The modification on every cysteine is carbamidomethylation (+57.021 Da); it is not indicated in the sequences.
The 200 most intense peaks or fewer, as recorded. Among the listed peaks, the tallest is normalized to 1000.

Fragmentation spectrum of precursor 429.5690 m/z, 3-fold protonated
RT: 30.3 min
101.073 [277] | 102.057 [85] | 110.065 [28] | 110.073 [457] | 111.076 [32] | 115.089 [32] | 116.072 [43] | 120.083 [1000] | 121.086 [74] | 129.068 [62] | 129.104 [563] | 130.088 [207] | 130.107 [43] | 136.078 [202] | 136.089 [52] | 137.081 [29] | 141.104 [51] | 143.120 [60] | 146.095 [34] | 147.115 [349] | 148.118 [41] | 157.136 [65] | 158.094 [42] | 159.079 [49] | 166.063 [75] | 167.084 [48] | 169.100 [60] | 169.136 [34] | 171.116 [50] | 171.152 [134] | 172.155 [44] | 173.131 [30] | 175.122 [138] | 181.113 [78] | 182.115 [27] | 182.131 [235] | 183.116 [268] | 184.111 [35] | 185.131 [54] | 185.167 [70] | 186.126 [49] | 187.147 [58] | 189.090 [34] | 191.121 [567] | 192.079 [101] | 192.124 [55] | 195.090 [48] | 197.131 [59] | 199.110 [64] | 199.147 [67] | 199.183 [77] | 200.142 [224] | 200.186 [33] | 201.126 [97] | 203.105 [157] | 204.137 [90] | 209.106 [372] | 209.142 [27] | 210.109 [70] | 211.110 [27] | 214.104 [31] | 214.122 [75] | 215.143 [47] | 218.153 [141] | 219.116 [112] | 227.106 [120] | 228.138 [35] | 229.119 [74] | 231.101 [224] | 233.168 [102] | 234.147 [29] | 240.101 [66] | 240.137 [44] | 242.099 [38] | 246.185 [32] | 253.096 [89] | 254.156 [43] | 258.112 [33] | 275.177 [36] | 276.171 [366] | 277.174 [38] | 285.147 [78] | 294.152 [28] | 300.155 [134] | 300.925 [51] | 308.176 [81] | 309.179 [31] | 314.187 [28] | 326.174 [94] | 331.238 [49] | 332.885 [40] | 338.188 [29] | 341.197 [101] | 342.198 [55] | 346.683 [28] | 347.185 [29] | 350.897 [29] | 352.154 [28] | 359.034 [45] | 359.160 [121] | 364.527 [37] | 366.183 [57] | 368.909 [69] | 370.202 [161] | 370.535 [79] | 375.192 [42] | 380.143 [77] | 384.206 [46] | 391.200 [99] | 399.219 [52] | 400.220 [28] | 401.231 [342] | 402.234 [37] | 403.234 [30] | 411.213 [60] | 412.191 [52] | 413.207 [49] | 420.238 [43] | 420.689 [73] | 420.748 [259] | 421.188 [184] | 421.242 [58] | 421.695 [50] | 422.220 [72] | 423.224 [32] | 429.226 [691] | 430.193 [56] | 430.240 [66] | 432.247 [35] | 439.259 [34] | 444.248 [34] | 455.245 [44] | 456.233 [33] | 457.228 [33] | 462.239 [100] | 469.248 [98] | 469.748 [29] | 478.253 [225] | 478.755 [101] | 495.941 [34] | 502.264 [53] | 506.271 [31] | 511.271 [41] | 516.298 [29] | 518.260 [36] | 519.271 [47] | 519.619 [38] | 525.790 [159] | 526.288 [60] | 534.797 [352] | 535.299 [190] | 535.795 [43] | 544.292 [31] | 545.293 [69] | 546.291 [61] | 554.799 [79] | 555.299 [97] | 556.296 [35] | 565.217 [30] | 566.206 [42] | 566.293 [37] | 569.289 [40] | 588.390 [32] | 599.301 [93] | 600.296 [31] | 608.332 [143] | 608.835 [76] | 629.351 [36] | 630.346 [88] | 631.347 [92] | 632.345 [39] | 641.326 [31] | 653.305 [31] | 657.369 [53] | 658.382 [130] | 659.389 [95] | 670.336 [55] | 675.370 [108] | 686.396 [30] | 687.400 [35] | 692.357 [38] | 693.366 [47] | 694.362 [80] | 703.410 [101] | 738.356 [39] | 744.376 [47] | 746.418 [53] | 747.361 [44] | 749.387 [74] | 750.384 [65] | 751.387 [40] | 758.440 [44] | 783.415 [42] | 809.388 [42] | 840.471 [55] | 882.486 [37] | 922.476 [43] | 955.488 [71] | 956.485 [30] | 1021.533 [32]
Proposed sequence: AFIN(deam)HDKELAK
Conf.: confident, 99%
Chemical formula: C58H91N15O18
Calculated monoisotopic mass: 1285.6667 Da
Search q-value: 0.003
Protein's organism: Carnobacterium divergens
Observed mass: 1285.685 Da
Order not fixed by the main ion series: D6-E8
Fragment assignments: immonium F at 120.083; a2 at 191.121; y1-H2O at 129.104; immonium H at 110.073; y9++ at 534.797; y1 at 147.115; y8++ at 478.253; y2-H2O at 200.142; y1-NH3 at 130.088; y9++ 13C at 535.299; y9-H2O++ at 525.790; y10++ at 608.332; y2 at 218.153; b2 at 219.116; y8++ 13C at 478.755; y6 at 703.410; y8-H2O++ at 469.248; y2-NH3 at 201.126; immonium E at 102.057; y10++ 13C at 608.835; immonium F 13C at 121.086; y9-H2O++ 13C at 526.288; internal IN(deam)H at 366.183; a2 13C at 192.124; y7 at 840.471; y3 at 331.238; y1-H2O 13C at 130.107; y9++ 13C2 at 535.795; y1 13C at 148.118; immonium H 13C at 111.076; y8-H2O++ 13C at 469.748

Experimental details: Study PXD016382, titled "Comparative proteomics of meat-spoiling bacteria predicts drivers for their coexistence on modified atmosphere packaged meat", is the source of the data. Enzyme: trypsin. Precursors were fragmented using HCD; instrument: Q Exactive HF-X.